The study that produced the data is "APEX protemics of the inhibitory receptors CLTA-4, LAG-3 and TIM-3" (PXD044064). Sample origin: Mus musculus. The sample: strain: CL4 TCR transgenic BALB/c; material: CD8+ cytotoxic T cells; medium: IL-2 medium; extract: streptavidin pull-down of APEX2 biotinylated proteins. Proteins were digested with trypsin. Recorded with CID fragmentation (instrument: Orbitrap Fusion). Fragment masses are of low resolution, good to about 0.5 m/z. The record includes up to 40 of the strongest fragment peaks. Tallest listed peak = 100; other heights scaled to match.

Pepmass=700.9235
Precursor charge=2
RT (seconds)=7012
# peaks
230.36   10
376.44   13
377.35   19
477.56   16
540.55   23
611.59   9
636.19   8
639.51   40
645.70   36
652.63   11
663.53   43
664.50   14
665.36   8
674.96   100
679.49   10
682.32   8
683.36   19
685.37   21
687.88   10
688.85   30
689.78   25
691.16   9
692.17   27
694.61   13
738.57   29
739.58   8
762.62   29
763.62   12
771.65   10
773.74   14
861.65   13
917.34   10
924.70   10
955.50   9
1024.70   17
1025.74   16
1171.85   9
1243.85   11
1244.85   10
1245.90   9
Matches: {"(+229.16)-FYVVWTK(+229.16)": "firm"}
PTMs: a TMT 6/10/11-plex tag on the N-terminus and a TMT 6/10/11-plex tag on K7 | Formula: C65[13C]8H107N11[15N]2O14 | Calculated mass: 1399.8270 Da | Precursor mass error: +3.9 ppm | Backbone bonds with an ion: 6 of 6 | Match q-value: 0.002
Fragment annotation:
y1 376.44
b1 377.35
y2 477.56
b2 540.55
a3 611.59
b3 639.51
y3 663.53
y3 iso1 664.50
p-18^2 692.17
b4 738.57
b4 iso1 739.58
y4 762.62
y4 iso1 763.62
y5 861.65
b5 924.70
y6 1024.70
b6 1025.74